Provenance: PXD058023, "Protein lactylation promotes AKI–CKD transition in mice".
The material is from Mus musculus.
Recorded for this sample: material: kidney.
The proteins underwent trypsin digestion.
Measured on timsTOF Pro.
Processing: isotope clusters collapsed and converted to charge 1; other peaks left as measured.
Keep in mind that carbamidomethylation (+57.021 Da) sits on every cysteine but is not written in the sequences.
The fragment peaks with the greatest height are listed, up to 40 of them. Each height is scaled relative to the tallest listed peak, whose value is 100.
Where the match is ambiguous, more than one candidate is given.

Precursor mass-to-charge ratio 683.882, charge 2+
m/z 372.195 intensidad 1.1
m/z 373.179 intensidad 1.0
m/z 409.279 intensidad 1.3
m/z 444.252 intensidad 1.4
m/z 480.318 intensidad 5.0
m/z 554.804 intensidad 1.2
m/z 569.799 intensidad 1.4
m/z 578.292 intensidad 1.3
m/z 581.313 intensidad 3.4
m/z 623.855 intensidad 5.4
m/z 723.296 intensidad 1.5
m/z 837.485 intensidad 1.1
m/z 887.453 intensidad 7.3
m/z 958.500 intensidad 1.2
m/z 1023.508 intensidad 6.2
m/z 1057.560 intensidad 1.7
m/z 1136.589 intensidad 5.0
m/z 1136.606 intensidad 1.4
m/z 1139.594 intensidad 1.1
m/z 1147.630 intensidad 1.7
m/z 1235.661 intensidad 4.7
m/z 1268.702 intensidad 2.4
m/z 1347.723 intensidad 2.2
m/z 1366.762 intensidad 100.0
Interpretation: LDK[hydroxyisobutyryl]SQIHDIVL, tentative
Observed mass: 1365.749 Da
Peaks accounted for:
837.49  y7
1023.51  b8
1136.59  b9
1235.66  b10
1366.76  prec